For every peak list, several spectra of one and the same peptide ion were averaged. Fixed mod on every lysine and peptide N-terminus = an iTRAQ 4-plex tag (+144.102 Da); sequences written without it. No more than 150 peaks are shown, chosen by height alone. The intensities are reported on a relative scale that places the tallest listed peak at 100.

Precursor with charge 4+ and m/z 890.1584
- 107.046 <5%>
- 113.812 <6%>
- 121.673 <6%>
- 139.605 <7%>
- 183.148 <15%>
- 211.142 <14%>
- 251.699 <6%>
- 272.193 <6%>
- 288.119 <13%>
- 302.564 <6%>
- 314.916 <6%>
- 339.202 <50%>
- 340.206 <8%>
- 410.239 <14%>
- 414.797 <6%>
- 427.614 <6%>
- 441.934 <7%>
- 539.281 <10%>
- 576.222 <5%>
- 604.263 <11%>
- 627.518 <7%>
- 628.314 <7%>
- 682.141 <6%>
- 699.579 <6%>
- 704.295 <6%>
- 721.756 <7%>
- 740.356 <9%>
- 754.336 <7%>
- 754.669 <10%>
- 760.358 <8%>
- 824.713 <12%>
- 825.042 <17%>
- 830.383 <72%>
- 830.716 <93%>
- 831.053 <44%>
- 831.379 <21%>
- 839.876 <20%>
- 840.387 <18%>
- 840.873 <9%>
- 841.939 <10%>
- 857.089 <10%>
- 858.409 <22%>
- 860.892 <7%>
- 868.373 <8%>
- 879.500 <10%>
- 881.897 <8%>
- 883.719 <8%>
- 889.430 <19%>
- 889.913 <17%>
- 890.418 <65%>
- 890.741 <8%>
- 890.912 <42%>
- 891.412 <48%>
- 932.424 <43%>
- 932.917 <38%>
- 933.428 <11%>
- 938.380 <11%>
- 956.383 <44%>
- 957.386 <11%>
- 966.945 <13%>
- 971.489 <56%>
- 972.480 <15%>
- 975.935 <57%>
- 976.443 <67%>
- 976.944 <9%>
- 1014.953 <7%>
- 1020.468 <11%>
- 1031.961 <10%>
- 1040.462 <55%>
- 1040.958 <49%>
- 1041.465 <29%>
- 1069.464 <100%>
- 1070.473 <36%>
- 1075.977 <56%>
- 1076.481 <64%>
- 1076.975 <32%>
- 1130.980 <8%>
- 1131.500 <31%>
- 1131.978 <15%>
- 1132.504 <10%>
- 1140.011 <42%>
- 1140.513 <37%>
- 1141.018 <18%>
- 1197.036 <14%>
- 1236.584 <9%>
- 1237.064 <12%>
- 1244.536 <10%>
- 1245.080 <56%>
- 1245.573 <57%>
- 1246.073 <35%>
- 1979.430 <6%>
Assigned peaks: y5 (604.263), y14^2 (839.876), y16^2 +GQ (932.424), y17^2 +S (975.935), y18^2 +E (1040.462), y19^2 +A (1075.977), y20^2 +Q (1140.011), y22^2 +PL (1245.080), y22^3 (830.383), b7 (956.383), b8 +I (1069.464), y17-H2O^2 (966.945), y18-NH3^2 (1031.961), y20-H2O^2 (1130.980), y20-NH3^2 (1131.500), y22-NH3^2 (1236.584), b5-H3PO4 (628.314), b7-H3PO4 (858.409), b7-H2O (938.380), b8-H3PO4 (971.489), a8 (1041.465), internal IP-CO (183.148), internal IP (211.142), internal AES (288.119), internal PLQ (339.202), internal PLQA (410.239), internal PLQAE (539.281), internal PLQ isotope (340.206), y22^3 isotope (830.716), y22^3 2nd isotope (831.053), y22^3 3rd isotope (831.379), y14^2 isotope (840.387), y16^2 isotope (932.917), y16^2 2nd isotope (933.428), b7 isotope (957.386), b8-H3PO4 isotope (972.480), y17^2 isotope (976.443), y17^2 2nd isotope (976.944), y18^2 isotope (1040.958), b8 isotope (1070.473), y19^2 isotope (1076.481), y19^2 2nd isotope (1076.975), y20^2 isotope (1140.513), y20^2 2nd isotope (1141.018), y22^2 isotope (1245.573), y22^2 2nd isotope (1246.073)
Candidate: QAQS(+79.97)STEIPLQAESGQGTEEEAAKDGEENR (prob. 0.45); else QAQSS(+79.97)TEIPLQAESGQGTEEEAAKDGEENR (prob. 0.40)
The site of the modification is ambiguous.
Source protein: A-kinase anchor protein 12 (Akap12, Q9WTQ5)
Protein positions: 231-260

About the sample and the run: The sample under study is from Mus musculus. The fragmentation method was HCD.